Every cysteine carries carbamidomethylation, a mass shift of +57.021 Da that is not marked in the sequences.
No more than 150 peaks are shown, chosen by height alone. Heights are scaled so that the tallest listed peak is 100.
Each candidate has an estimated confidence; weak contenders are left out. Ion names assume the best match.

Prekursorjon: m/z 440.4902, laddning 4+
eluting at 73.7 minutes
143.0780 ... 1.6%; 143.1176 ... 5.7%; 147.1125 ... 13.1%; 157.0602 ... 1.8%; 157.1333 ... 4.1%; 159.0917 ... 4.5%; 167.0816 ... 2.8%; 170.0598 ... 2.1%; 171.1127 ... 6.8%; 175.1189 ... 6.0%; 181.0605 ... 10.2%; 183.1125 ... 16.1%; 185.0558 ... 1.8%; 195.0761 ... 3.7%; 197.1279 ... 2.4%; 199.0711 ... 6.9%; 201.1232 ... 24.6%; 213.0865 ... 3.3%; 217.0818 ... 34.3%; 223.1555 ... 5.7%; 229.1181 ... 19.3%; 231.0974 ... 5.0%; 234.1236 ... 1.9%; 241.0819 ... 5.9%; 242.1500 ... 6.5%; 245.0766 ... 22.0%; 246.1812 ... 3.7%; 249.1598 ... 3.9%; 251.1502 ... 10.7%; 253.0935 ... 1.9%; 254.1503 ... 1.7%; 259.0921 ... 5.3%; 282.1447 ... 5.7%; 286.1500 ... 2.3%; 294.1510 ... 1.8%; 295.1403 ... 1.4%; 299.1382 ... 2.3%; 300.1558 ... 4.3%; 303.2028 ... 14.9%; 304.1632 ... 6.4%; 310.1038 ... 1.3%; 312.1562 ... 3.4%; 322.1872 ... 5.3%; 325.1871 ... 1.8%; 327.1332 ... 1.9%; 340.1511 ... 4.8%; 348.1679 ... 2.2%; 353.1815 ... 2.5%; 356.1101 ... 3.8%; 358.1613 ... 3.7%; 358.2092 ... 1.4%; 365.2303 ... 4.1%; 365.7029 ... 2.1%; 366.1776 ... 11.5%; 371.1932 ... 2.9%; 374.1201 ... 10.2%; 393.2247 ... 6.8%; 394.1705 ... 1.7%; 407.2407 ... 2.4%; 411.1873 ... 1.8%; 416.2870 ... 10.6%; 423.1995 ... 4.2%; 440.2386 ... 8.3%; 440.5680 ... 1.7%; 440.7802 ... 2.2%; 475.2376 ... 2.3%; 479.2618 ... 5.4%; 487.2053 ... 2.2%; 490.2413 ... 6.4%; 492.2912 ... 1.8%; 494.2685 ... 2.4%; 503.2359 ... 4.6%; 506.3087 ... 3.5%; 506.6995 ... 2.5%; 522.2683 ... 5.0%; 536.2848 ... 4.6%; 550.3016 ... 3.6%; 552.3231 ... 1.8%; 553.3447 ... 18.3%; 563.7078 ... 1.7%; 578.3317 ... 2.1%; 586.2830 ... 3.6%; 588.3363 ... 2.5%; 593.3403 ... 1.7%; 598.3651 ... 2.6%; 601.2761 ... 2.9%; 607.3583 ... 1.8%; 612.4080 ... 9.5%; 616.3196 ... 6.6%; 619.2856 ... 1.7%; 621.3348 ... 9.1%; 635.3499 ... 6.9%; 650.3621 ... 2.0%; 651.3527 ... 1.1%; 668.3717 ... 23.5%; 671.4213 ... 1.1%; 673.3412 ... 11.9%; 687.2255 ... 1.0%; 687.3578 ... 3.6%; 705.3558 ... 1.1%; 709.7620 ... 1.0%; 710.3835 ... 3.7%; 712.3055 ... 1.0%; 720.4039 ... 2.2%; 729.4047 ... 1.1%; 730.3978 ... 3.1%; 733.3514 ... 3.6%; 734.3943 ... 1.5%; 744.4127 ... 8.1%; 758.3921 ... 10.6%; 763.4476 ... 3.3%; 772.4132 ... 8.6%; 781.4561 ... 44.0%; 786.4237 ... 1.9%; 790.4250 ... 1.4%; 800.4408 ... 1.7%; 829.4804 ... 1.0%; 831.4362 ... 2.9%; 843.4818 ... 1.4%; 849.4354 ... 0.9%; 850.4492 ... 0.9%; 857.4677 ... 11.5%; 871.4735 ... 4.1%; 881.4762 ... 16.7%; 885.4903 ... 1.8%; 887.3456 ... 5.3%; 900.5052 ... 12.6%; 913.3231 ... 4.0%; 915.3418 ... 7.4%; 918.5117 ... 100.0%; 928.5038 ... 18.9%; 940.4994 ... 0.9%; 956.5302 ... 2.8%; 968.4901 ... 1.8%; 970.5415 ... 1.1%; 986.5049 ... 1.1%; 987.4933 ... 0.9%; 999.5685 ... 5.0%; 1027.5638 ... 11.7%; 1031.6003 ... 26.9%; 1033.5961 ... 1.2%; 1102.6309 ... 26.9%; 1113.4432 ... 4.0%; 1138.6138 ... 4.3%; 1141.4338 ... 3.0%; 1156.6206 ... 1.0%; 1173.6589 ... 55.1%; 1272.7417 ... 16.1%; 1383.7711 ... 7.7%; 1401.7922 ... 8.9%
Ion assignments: 143.12 [VA-CO internal]; 147.11 [y1+]; 171.11 [VA internal]; 201.12 [a2+]; 217.08 [DE-CO internal]; 223.16 [LH-CO internal]; 229.12 [b2+]; 231.10 [EE-CO internal]; 241.08 [EE-H2O internal]; 242.15 [VAA internal]; 245.08 [DE internal]; 246.18 [y2+]; 251.15 [LH internal]; 253.09 [DH internal]; 259.09 [EE internal]; 282.14 [EVA-H2O internal]; 300.16 [EVA internal]; 303.20 [y3+]; 322.19 [ALH internal]; 340.15 [b3-H2O+]; 356.11 [DEE-H2O internal]; 358.16 [b3+]; 366.18 [HLD internal]; 371.19 [EVAA internal]; 374.12 [DEE internal]; 393.22 [AALH internal]; 407.24 [HLGV internal]; 416.29 [y4+]; 423.20 [DHLG internal]; 479.26 [LHLD internal]; 487.21 [b4+]; 503.24 [HLDH internal]; 553.34 [y5+]; 578.33 [y11-H2O++]; 650.36 [y6-H2O+]; 668.37 [y6+]; 763.45 [y7-H2O+]; 781.46 [y7+]; 900.51 [y8-H2O+]; 918.51 [y8+]; 1031.60 [y9+]; 1102.63 [y10+]; 1272.74 [y12+]; 1383.77 [y13-H2O+]; 1401.79 [y13+]
Best hit: LDEEVAALHLDHLGVK (99%)
Chemical formula: C78H127N21O25; Calculated monoisotopic mass: 1757.9312 Da; Share of listed intensity explained: 56%; Backbone bonds with an ion: 13 of 15; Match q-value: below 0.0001; Precursor neutral mass: 1757.932 Da; Order not fixed by the main ion series: L1-D2, V5-A6

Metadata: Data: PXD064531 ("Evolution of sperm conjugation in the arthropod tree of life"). Conditions of this sample: organism: Cuerna striata; material: spermatostyles (pooled from several males); extract: SDS-PAGE gel slice, in-gel tryptic digest; fraction: gel slice 3. The protease here was trypsin. Instrument used: Orbitrap Fusion Lumos.